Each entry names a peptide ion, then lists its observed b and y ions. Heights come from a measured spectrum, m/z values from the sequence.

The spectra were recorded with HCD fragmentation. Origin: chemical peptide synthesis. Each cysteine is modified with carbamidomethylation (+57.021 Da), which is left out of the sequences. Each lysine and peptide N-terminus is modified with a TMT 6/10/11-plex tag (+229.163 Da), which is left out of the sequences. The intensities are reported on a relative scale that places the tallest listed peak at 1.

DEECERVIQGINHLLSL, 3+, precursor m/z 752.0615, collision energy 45
110.071[1.00] H immonium
132.102[0.02] y1
219.134[0.04] y2
345.197[0.14] b1
474.240[0.06] b2
524.732[0.14] b6++
574.266[0.06] b7++
603.282[0.08] b3
630.808[0.08] b8++
694.838[0.15] b9++
723.348[0.42] b10++
763.313[0.04] b4
779.890[0.12] b11++
836.912[0.35] b12++
892.356[0.04] b5
1445.689[0.02] b10

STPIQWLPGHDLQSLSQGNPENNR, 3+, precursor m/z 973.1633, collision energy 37
175.119[0.13] y1
289.162[0.03] y2
317.202[0.09] b1
403.205[0.11] y3
418.250[0.33] b2
532.247[0.02] y4
628.387[0.39] b4
629.300[0.25] y5
673.875[0.02] b10++
731.388[0.09] b11++
743.343[0.05] y6
756.445[1.00] b5
787.930[0.03] b12++
800.365[0.15] y7
851.959[0.02] b13++
854.904[0.02] y15++
895.475[0.01] b14++
928.423[0.06] y8
931.941[0.03] y17++
942.525[0.45] b6
1015.455[0.24] y9
1055.609[0.38] b7
1128.539[0.11] y10
1209.683[0.04] b9
1215.571[0.22] y11
1343.630[0.12] y12
1456.714[0.13] y13
1571.741[0.08] y14
1765.821[0.02] y16
1789.943[0.03] b14
1862.874[0.06] y17

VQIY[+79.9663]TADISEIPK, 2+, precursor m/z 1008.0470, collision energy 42
329.239[0.38] b1
376.276[0.21] y1
457.297[0.49] b2
473.328[1.00] y2
570.381[0.20] b3
586.413[0.06] y3
802.487[0.04] y5
813.411[0.08] b4
914.459[0.04] b5
985.496[0.03] b6
1100.523[0.14] b7
1213.607[0.02] b8

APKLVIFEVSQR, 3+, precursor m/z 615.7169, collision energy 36
175.119[0.29] y1
301.207[0.39] b1
303.178[0.02] y2
378.263[0.09] b3++
390.210[0.07] y3
434.805[0.31] b4++
484.339[0.60] b5++
489.278[0.26] y4
540.881[0.44] b6++
614.415[0.19] b7++
618.321[0.08] y5
678.936[0.72] b8++
724.445[0.03] y10++
728.471[0.20] b9++
765.389[0.26] y6
771.987[0.11] b10++
772.972[1.00] y11++
836.016[0.10] b11++
868.602[0.02] b4
878.473[0.32] y7
967.670[0.03] b5
977.541[0.14] y8
1080.755[0.01] b6
1090.625[0.10] y9
1356.865[0.01] b8

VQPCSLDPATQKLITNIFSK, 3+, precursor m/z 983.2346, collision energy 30
329.239[0.18] b1
457.297[0.27] b2
892.492[0.09] b12++
938.551[0.09] y6
949.034[0.09] b13++
960.090[1.00] y13++
1005.577[0.18] b14++
1029.524[0.55] b7
1246.203[0.36] y18++
1310.233[0.09] y19++

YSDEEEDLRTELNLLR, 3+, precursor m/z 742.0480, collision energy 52
175.119[1.00] y1
288.203[0.13] y2
393.234[0.25] b1
401.287[0.08] y3
480.266[0.14] b2
515.330[0.08] y4
564.348[0.06] y9++
595.292[0.70] b3
628.414[0.17] y5
683.820[0.02] b9++
724.335[0.27] b4
757.457[0.09] y6
853.378[0.18] b5
858.504[0.18] y7
982.420[0.04] b6
1097.447[0.17] b7

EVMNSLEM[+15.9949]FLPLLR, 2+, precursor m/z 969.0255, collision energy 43
175.119[0.51] y1
288.203[0.07] y2
359.213[1.00] b1
401.287[0.02] y3
458.281[0.44] b2
498.340[0.25] y4
589.322[0.22] b3
611.424[0.07] y5
703.365[0.20] b4
758.492[0.08] y6
790.397[0.28] b5
903.481[0.11] b6
1032.523[0.13] b7

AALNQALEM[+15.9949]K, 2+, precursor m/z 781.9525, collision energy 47
301.207[1.00] b1
372.244[0.95] b2
376.276[0.21] y1
485.328[0.28] b3
599.371[0.24] b4
727.430[0.20] b5
798.467[0.14] b6
911.551[0.05] b7
1040.594[0.02] b8

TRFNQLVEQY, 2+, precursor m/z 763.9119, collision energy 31
182.081[0.17] y1
310.140[0.13] y2
331.218[0.03] b1
438.748[0.26] b5++
439.182[0.04] y3
495.290[0.63] b6++
544.824[0.64] b7++
609.346[1.00] b8++
634.387[0.02] b3
673.375[0.68] b9++
748.430[0.08] b4
876.489[0.17] b5
989.573[0.30] b6
1088.641[0.40] b7
1196.606[0.03] y9
1217.684[0.42] b8
1345.743[0.05] b9

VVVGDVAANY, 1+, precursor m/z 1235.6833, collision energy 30
296.124[0.02] y2
329.239[0.72] b1
428.307[0.86] b2
527.375[0.46] b3
584.397[0.12] b4
699.424[1.00] b5
798.492[0.32] b6
869.529[0.30] b7
940.567[0.14] b8
1054.609[0.07] b9

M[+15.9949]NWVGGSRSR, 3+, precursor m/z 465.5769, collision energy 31
175.119[0.22] y1
262.151[0.08] y2
281.656[0.06] y5++
310.167[0.17] y6++
359.701[0.11] y7++
377.206[0.06] b1
452.741[0.08] y8++
491.249[0.33] b2
509.762[0.31] y9++
562.306[0.11] y5
567.290[0.06] b8++
610.806[0.06] b9++
619.327[1.00] y6
677.328[0.36] b3
718.395[0.14] y7
776.396[0.06] b4